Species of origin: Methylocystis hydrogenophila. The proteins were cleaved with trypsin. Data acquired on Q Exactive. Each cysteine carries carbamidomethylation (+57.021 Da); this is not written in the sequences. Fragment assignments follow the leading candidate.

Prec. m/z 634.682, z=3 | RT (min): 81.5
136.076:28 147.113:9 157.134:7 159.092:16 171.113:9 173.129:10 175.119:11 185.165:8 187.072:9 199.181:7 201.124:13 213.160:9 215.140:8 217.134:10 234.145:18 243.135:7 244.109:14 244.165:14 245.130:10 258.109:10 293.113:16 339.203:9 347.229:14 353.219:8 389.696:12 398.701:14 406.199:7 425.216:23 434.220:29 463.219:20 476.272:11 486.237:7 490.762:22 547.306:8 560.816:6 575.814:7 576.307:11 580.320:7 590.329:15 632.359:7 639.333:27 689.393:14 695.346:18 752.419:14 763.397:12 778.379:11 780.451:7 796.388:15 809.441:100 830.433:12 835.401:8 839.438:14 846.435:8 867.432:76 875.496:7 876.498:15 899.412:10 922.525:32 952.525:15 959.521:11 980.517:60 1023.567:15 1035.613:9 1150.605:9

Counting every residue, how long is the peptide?
The peptide is 18 residues long.

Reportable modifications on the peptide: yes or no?
No, none.

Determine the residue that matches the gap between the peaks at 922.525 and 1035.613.
Here the gap is 113.088, a match for leucine or isoleucine (L/I) with its residue mass of 113.084.

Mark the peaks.
147.113: y1
234.145: y2
347.229: y3
476.272: y4
639.333: y5
752.419: y6
809.441: y7
922.525: y8
1035.613: y9
580.320: b6
695.346: b7
796.388: b8
398.701: b8++
867.432: b9
434.220: b9++
980.517: b10
490.762: b10++
547.306: b11++
575.814: b12++
632.359: b13++
778.379: b8-H2O
389.696: b8-H2O++
425.216: b9-H2O++
839.438: a9
952.525: a10
171.113: int(LG)
173.129: int(IS-CO)
187.072: int(AD)
201.124: int(IS)
215.140: int(EI-CO)
243.135: int(EI)
293.113: int(YE)
406.199: int(IYE)
463.219: int(GIYE)
136.076: Y immonium

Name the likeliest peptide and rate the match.
ARPPSADTALLGIYEISK, very strong, 99%

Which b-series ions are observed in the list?
b6, b7, b8, b9, b10, b11, b12 and b13.